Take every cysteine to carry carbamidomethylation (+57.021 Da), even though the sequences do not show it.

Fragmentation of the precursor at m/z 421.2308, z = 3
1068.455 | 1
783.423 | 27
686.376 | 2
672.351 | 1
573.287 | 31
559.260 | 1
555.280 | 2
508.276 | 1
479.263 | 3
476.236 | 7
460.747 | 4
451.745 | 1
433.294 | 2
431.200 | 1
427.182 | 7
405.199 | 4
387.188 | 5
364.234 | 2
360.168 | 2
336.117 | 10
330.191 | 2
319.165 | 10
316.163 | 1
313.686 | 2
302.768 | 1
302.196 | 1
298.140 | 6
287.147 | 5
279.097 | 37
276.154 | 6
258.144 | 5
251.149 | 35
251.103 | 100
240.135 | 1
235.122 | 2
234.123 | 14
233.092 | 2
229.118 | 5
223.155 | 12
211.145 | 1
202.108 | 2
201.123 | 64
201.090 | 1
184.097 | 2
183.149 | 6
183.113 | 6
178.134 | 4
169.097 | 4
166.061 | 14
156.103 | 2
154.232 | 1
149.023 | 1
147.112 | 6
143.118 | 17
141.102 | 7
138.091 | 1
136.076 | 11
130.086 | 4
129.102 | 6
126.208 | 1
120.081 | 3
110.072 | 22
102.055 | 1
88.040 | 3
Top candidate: DLLHPLPAEEK
Confidence: 99%
Molecular formula: C57H92N14O18; Monoisotopic mass: 1260.6714 Da; Mass error: -0.7 ppm; Intensity explained: 42%; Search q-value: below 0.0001; Protein: 40S ribosomal protein S27 (RpS27, Q9VBU9); Location: 6-16; Taxon: Drosophila melanogaster; Measured neutral mass: 1260.671 Da
Peak labels:
88.04  a1
102.06  imm E
110.07  imm H
129.10  y1-H2O
130.09  y1-NH3
147.11  y1
201.12  a2
229.12  b2
240.14  b4++
258.14  y2-H2O
276.15  y2
287.15  y5++
298.14  internal PAE
364.23  internal LLH
387.19  y3-H2O
405.20  y3
427.18  internal PAEE
451.75  y8-H2O++
460.75  y8++
476.24  y4
479.26  b4
508.28  y9-H2O++
555.28  y5-H2O
573.29  y5
686.38  y6
783.42  y7

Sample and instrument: Organism: Drosophila melanogaster. Conditions of this sample: material: flight muscle. Digest: trypsin. For these measurements the instrument was Q Exactive HF and fragmentation was done by HCD.